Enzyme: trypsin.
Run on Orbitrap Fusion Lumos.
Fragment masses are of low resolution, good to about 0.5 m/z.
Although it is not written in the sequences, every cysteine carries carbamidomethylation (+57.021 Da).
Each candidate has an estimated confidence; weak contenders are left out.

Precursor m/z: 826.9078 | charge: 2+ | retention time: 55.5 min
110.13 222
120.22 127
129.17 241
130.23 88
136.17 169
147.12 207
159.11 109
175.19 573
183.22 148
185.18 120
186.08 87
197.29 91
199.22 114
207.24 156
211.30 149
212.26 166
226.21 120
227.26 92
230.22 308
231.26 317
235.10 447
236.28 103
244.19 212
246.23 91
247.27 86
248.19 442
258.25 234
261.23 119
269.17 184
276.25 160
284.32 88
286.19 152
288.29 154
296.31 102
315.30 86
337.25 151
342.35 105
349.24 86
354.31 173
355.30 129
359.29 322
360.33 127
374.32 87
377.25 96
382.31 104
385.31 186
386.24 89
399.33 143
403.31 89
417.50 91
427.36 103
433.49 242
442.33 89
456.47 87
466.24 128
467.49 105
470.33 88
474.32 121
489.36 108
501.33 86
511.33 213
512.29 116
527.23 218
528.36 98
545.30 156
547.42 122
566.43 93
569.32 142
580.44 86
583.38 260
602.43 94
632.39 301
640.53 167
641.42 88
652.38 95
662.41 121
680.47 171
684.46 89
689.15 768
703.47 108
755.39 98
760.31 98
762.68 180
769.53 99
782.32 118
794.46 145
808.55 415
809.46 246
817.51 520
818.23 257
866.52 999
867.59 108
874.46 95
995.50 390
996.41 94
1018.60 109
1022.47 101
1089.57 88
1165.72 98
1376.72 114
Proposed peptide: QFPDGIEPHGTDALR
Probability: 99%
Mods: none
Elemental formula: C72H109N21O24
Mass error: +3.4 ppm
Share of listed intensity explained: 39%
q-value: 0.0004
Observed mass: 1651.801 Da
Residues whose order the peaks leave open: Q1-F2, P3-D4, G10-T11
Identified fragments: 175.19 (y1); 288.29 (y2); 359.29 (y3); 474.32 (y4); 632.39 (y6); 769.53 (y7); 385.31 (y7(2+)); 866.52 (y8); 995.50 (y9); 1165.72 (y11); 583.38 (y11(2+)); 689.15 (y13(2+)); 276.25 (b2); 545.30 (b5); 258.25 (b2-H2O); 470.33 (b4-H2O); 527.23 (b5-H2O); 248.19 (a2); 817.51 (precursor-H2O(2+)); 110.13 (imm. H); 120.22 (imm. F); 528.36 (b5-H2O isotope); 867.59 (y8 isotope); 996.41 (y9 isotope)